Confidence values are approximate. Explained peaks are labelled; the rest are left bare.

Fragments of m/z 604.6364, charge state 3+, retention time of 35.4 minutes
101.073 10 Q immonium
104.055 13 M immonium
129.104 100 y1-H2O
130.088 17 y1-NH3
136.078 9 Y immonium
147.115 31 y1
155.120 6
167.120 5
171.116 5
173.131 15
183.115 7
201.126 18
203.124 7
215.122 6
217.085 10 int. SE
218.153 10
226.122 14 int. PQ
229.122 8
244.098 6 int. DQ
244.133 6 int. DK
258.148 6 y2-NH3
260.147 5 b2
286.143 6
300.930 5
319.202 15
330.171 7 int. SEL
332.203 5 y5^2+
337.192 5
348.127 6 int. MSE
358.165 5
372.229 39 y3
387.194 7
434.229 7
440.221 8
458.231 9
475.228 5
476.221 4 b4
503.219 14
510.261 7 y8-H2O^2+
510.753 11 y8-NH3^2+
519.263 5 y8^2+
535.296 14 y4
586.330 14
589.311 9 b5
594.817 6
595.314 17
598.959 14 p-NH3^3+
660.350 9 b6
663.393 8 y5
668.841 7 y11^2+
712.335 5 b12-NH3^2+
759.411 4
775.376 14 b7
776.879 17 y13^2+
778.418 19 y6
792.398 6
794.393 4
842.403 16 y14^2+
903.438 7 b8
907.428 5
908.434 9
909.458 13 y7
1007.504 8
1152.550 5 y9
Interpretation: KMSELADQMDKYPQK
Estimated confidence: 99%
Modifications: none; Formula: C77H126N20O26S2; Monoisotopic mass: 1810.8594 Da; Precursor error: +15.4 ppm; Explained intensity: 66%; Bond coverage: 12 of 14; Species: Brochothrix thermosphacta

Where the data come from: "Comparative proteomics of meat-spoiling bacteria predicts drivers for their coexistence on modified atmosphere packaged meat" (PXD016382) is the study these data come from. The sample: material: bacterial cells; medium: meat simulation medium; time: exponential growth phase. Protease for the digest: trypsin. Acquisition details: instrument Q Exactive HF-X, fragmentation HCD.